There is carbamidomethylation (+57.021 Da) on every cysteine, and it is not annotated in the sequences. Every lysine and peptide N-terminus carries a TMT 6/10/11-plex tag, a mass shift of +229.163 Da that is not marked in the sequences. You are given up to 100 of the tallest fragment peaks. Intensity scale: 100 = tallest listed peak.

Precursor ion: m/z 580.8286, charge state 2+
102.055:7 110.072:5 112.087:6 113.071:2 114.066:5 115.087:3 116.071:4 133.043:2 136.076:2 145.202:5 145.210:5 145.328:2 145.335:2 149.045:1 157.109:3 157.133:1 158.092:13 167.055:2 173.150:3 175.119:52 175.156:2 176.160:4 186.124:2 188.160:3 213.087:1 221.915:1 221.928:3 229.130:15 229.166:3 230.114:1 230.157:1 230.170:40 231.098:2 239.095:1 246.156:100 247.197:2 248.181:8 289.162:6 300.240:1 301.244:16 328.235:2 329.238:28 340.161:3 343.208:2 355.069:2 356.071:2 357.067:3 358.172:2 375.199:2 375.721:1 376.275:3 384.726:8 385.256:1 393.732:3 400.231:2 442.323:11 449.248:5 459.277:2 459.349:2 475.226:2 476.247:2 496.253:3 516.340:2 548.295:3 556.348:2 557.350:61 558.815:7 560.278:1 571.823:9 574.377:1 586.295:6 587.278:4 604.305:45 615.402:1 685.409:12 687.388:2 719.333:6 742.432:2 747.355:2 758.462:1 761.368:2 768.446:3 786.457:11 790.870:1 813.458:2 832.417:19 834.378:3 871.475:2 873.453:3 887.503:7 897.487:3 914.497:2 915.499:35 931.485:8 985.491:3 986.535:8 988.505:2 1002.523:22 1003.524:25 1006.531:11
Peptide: VLDQTEAR
Est. probability: 99%
PTMs: only the fixed ones
Calculated mass: 1159.6400 Da
Mass error: +2.3 ppm
Matched intensity: 69%
Cleavages seen: 7 of 7
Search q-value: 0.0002
Labelled peaks:
ion	m/z
immonium E	102.055
immonium R-NH3	112.087
y1-H2O	157.109
y1-NH3	158.092
y1	175.119
TE-H2O internal	213.087
y2-NH3	229.130
y4-NH3²⁺	230.114
whole tag	230.170
TE internal	231.098
y2	246.156
a1	301.244
b1	329.238
y3-NH3	358.172
y3	375.199
b2	442.323
y4	476.247
b3	557.350
prec-H2O²⁺	571.823
y5-H2O	586.295
y5-NH3	587.278
y5	604.305
b4	685.409
y6	719.333
a5	758.462
b5-H2O	768.446
b5	786.457
y7	832.417
a6	887.503
b6-H2O	897.487
b6	915.499
b7	986.535

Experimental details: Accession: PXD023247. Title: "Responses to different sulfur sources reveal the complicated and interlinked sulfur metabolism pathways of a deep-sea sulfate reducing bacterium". The analysed material came from Oceanidesulfovibrio marinus. Recorded for this sample: run type: fraction series; strain: CS1; material: cells. The peptides result from digestion with trypsin. Fragment spectra were generated by HCD and measured on Q Exactive Plus.